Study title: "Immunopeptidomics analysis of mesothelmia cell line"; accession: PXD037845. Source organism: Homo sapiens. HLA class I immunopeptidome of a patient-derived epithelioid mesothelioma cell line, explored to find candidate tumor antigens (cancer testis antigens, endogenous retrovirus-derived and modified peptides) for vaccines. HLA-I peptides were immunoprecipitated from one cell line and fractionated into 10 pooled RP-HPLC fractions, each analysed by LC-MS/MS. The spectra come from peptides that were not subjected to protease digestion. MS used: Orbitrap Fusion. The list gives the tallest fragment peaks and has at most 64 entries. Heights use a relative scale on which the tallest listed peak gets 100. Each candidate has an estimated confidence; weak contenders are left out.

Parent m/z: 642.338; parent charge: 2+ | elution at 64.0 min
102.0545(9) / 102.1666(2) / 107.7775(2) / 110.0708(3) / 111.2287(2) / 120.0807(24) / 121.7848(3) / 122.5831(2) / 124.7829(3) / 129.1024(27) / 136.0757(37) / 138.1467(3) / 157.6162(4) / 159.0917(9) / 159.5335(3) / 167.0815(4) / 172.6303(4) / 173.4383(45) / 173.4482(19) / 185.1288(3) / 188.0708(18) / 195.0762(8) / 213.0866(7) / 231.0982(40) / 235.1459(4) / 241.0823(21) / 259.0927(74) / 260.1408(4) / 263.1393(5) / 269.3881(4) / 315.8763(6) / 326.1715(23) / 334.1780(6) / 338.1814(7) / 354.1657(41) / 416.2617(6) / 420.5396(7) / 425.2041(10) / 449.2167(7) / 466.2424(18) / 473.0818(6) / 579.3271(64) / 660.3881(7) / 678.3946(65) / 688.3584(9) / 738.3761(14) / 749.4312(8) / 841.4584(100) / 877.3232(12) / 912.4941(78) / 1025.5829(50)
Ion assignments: y2 +RY at 338.1814; y3 +Q at 466.2424; y4 +I at 579.3271; y5 +V at 678.3946; y6 +Y at 841.4584; y7 +A at 912.4941; y8 +L at 1025.5829; b2 +EE at 259.0927; y3-NH3 at 449.2167; b2-H2O at 241.0823; b3-H2O at 354.1657; b4-H2O at 425.2041; a1 at 102.0545; a2 at 231.0982; int. LA at 185.1288; int. YV-CO at 235.1459; int. YV at 263.1393; int. AYV at 334.1780; immonium Y at 136.0757
Possible peptides:
#1 EELAYVIQRY (very high)
Calculated mass: 1282.6558 Da; Intensity explained: 68%; Bond coverage: 7 of 9; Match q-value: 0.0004; Source protein: Ubiquinone biosynthesis protein COQ4 homolog, mitochondrial (COQ4, Q9Y3A0); Position in protein: 150-159; Protein's organism: Homo sapiens; Precursor neutral mass: 1282.661 Da; Order taken from the database: R9-Y10